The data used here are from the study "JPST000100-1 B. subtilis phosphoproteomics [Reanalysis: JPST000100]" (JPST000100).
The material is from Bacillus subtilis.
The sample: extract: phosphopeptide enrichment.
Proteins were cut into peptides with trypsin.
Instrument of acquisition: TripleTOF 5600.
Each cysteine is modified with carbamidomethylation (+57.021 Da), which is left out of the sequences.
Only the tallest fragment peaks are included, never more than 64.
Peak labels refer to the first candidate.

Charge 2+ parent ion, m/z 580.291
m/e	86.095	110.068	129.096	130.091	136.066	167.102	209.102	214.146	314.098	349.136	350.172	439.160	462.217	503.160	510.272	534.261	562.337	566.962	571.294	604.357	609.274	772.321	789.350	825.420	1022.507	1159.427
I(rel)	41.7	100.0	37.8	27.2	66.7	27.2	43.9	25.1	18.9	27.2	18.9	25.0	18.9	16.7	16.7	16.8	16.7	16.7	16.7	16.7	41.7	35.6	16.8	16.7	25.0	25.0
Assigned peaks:
m/z 1022.507: y9
m/z 209.102: b2
m/z 772.321: b7
m/z 86.095: Imm-L/I
Best match: HADDLGYQLK
Chance of being right: 0.99
Modifications: none
Formula: C51H78N14O17
Calculated monoisotopic mass: 1158.5669 Da
Intensity explained: 19%
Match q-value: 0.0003
Taxon: Bacillus subtilis